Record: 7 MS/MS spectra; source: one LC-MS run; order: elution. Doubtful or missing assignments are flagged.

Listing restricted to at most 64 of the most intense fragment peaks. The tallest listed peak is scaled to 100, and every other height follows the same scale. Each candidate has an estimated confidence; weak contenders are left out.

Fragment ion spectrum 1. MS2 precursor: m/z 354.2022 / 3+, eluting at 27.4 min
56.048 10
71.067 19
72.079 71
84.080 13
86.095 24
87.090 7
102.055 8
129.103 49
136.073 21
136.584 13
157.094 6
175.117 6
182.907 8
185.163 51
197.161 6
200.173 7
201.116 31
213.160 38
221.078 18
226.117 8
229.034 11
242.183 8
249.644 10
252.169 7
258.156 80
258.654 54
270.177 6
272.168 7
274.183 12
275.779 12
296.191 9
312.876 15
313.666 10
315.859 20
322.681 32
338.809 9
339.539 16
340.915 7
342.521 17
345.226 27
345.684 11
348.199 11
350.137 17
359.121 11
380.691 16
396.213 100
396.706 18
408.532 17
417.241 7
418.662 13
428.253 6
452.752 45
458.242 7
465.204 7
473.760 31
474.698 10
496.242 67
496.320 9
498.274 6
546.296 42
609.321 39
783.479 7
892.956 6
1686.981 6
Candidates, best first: {"[+27.9949]-KLFESRPR": "65%", "K[+27.9949]LFESRPR": "15%", "anything else": "20%"}
Too few site-determining ions to place the modification firmly.
Peaks accounted for (first sequence): 84.080 imm K-NH3; 86.095 imm L/I; 102.055 imm E; 129.103 a1; 157.094 b1; 175.117 y1; 242.183 a2; 249.644 y4-NH3++; 252.169 b2-H2O; 258.156 y4++; 270.177 b2; 272.168 y2; 313.666 y5-H2O++; 322.681 y5++; 348.199 prec-H2O+++; 396.213 y6++; 452.752 y7++; 498.274 y4-NH3; 546.296 b4

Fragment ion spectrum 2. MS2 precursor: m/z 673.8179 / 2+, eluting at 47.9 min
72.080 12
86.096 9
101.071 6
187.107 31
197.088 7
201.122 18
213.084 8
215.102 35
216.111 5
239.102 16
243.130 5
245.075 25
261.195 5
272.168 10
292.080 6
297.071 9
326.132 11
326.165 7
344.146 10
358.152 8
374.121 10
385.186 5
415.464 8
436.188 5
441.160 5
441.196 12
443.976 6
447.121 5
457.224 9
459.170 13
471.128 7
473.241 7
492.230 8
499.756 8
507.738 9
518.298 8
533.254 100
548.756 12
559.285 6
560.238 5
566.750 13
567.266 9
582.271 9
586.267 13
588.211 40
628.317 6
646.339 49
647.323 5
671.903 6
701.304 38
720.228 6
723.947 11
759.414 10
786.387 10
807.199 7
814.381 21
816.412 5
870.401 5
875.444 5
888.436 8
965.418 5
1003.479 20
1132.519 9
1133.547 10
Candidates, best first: no peptide assigned

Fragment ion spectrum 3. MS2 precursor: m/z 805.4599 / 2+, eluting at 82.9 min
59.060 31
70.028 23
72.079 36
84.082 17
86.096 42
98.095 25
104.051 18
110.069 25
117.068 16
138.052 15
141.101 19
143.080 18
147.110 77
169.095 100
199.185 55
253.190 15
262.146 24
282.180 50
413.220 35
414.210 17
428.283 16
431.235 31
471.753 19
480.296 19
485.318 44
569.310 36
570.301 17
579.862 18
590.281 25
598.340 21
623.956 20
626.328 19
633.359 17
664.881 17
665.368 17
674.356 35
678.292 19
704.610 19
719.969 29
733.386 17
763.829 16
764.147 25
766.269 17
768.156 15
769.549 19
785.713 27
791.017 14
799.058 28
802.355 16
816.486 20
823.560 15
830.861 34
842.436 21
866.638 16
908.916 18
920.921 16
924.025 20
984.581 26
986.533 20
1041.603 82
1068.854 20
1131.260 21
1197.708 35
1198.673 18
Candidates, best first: {"PAIMGVGPAFAIPAAVK": "99%"}
PTMs: none | Elemental formula: C76H124N18O18S | Calculated mass: 1608.9062 Da | Mass error: -0.6 ppm | Bonds covered: 8 of 16 | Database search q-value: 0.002
Peaks accounted for: 72.079 imm V; 86.096 imm L/I; 104.051 imm M; 141.101 a2; 147.110 y1; 169.095 b2; 282.180 b3; 413.220 b4; 485.318 y5; 569.310 b6; 626.328 b7; 664.881 y14++; 816.486 y8; 984.581 y10; 1041.603 y11; 1197.708 y13

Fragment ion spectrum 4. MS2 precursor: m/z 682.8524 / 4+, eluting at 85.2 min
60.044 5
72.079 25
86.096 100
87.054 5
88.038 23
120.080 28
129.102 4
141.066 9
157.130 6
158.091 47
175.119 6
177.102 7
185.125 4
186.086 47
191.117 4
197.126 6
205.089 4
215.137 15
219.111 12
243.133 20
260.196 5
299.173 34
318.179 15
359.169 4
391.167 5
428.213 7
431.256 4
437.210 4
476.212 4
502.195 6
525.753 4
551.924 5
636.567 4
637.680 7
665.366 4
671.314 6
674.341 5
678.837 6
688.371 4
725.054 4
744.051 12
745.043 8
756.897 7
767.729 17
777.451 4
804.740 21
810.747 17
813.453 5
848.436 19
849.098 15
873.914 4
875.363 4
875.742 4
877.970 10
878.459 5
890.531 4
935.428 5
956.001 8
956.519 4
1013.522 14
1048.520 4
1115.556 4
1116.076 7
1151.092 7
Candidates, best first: none found

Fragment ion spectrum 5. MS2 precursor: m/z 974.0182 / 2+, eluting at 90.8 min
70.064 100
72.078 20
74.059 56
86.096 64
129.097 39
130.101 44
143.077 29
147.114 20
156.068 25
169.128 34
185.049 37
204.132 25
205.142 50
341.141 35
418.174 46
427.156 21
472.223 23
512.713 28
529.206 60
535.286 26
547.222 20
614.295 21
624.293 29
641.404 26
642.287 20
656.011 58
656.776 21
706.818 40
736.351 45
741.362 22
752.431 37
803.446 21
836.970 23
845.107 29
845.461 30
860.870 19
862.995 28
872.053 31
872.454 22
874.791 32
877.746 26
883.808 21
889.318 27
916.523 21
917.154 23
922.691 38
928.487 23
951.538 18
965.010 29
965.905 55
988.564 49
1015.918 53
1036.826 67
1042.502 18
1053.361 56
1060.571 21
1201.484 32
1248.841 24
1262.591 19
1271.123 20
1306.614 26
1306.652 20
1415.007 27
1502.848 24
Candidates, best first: {"DC[+57.0215]GLTIVLSPEVPNLIGK plus a sodium ion in place of a proton (+21.982 Da), site not determined": "35%", "anything else": "65%"}
Peaks accounted for: 70.064 imm P; 72.078 imm V; 74.059 imm T; 86.096 imm L/I; 147.114 y1; 204.132 y2; 529.206 b5-H2O; 547.222 b5; 641.404 y6; 642.287 b6-H2O; 741.362 b7-H2O; 872.454 b8; 965.010 prec-H2O++; 1306.614 b12

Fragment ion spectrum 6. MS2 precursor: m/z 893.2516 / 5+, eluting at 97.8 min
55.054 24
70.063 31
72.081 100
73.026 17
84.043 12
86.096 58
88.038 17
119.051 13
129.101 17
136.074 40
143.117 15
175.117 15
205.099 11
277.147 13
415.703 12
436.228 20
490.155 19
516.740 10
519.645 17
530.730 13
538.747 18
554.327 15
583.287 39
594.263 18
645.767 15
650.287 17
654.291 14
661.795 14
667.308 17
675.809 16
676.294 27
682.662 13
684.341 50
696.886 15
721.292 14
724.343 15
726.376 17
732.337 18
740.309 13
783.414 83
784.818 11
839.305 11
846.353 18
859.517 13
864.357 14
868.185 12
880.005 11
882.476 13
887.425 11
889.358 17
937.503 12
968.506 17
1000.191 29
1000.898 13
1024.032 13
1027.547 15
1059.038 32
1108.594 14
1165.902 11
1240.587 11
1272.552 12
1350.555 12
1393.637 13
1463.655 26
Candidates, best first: {"LREETNSNDQYLPPFVIVDEN[+0.9840]GKPVGPIVDGDAVVTFNFR": "70%", "LREETNSNDQYLPPFVIVDENGKPVGPIVDGDAVVTFNFR picked at isotope +1": "10%", "anything else": "20%"}
Peaks accounted for (first sequence): 70.063 imm P; 72.081 imm V; 84.043 imm E-H2O; 86.096 imm L/I; 88.038 imm D; 136.074 imm Y; 175.117 y1; 415.703 b7++; 436.228 y3; 554.327 int PPFVI; 583.287 y4; 594.263 b10++; 667.308 y5-NH3; 684.341 y5; 732.337 b12++; 783.414 y6; 882.476 y7; 887.425 b23+++; 1240.587 y11; 1463.655 b12

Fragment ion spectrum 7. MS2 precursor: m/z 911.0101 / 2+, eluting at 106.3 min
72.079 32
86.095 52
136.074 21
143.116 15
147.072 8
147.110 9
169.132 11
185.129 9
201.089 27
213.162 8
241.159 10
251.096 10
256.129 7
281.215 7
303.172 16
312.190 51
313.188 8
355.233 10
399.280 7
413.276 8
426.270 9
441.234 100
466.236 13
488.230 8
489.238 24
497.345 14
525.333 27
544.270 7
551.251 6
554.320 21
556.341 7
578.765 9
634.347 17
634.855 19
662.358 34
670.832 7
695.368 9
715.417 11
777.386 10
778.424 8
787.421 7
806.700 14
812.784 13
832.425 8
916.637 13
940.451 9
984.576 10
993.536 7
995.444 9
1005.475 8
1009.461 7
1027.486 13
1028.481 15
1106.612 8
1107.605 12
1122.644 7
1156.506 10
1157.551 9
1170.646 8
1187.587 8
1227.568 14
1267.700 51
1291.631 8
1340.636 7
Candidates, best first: {"[+27.9949]-LVAELPEGGVLLLENAR": "90%"}
PTMs: formylation on the N-terminus | Elemental formula: C81H137N21O26 | Calculated mass: 1820.0044 Da | Mass error: +0.7 ppm | Bonds covered: 9 of 16 | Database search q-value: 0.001
Peaks accounted for: 72.079 imm V; 86.095 imm L/I; 201.089 int AE; 213.162 a2; 241.159 b2; 312.190 b3; 441.234 b4; 489.238 y4; 554.320 b5; 634.347 y12++; 634.855 y12++ iso1; 715.417 y6; 984.576 y9; 993.536 b10; 1106.612 b11; 1170.646 y11; 1267.700 y12

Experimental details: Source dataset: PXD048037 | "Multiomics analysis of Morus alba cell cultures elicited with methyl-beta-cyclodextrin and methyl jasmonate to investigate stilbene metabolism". The sample was prepared from Morus alba. Sample conditions: material: suspension culture cells; extract: total protein, phenol extraction, tryptic digest; time: 72 h. Peptides were generated by digestion with trypsin. Mass spectrometer: 6550 iFunnel Q-TOF LC/MS. Fragmentation method: CID.